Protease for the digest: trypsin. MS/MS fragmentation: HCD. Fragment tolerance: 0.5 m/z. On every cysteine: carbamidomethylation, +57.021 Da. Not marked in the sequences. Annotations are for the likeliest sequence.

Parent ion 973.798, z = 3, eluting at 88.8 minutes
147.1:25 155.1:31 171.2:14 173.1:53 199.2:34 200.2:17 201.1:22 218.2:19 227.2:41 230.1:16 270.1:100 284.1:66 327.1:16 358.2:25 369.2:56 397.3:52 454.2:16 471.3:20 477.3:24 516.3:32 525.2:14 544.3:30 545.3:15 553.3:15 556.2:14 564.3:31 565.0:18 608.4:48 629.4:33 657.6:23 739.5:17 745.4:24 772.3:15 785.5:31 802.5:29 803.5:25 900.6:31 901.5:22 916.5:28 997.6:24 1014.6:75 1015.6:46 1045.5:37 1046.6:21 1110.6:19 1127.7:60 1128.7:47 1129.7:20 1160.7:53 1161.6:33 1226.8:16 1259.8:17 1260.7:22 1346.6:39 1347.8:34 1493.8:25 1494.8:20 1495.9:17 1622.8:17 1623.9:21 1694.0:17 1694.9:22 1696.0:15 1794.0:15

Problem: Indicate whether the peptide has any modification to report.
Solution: No, none.

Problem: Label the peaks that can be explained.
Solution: 147.1 y1, 199.2 a2, 201.1 y2-NH3, 218.2 y2, 227.2 b2, 284.1 b3, 397.3 b4, 477.3 y5, 544.3 b5, 608.4 y6, 629.4 a6, 657.6 b6, 745.4 y7, 785.5 b7, 802.5 y8, 900.6 b8, 901.5 b8 M+1, 916.5 y9, 997.6 b9-NH3, 1014.6 b9, 1015.6 b9 M+1, 1045.5 y10, 1046.6 y10 M+1, 1110.6 b10-NH3, 1127.7 b10, 1128.7 b10 M+1, 1160.7 y11, 1161.6 y11 M+1, 1226.8 b11, 1259.8 y12, 1346.6 y13, 1347.8 y13 M+1, 1493.8 y14, 1494.8 y14 M+1, 1622.8 y15, 1623.9 y15 M+1, 1694.0 y16

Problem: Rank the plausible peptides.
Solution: PEGLFLQDNIVAEFSVDENGHMSATAK (confident)